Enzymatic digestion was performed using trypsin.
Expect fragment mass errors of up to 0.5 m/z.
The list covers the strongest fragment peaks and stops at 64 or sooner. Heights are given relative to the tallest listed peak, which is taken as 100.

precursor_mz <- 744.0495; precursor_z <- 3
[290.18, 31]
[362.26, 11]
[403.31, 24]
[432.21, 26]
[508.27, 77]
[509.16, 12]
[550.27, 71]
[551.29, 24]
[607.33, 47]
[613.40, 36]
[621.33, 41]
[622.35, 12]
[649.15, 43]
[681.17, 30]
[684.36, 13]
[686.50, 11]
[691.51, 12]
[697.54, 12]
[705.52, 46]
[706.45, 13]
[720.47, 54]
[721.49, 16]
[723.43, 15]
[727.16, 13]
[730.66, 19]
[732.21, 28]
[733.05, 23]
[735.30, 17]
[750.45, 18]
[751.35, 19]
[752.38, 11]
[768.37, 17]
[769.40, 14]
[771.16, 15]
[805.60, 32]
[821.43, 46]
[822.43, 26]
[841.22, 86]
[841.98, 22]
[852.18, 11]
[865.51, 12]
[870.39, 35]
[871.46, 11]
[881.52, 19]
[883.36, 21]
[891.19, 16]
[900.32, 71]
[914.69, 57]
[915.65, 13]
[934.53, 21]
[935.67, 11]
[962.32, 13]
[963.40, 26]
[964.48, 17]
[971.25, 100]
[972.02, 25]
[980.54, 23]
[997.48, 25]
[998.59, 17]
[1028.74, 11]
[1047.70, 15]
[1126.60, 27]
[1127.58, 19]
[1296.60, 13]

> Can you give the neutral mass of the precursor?
The value is 2229.127 Da, the product of (m/z − 1.00728) and 3.

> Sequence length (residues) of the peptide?
20 residues.

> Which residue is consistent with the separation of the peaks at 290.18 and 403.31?
Here the gap is 113.13, a match for leucine or isoleucine (L/I) with its residue mass of 113.08.

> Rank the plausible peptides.
SSEQPELVNQALLAEAFLDR, probability 0.99

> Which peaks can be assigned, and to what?
y2: 290.18
y3: 403.31
b4: 432.21
y4: 550.27
y4 iso1: 551.29
y5: 621.33
y5 iso1: 622.35
b12(2+): 649.15
y12(2+): 681.17
b13(2+): 705.52
y13(2+): 730.66
y6: 750.45
b15(2+): 805.60
y7: 821.43
y7 iso1: 822.43
b16(2+): 841.22
b8: 870.39
b8 iso1: 871.46
y16(2+): 900.32
b17(2+): 914.69
y8: 934.53
y8 iso1: 935.67
b18(2+): 971.25
y18(2+) or b19(2+): 1028.74
y9: 1047.70
b12: 1296.60

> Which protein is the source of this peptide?
Ubiquitin carboxyl-terminal hydrolase (CGI_10018382, K1R2Y0), residues 323 to 342; the same sequence is also encoded elsewhere (other genes: 2).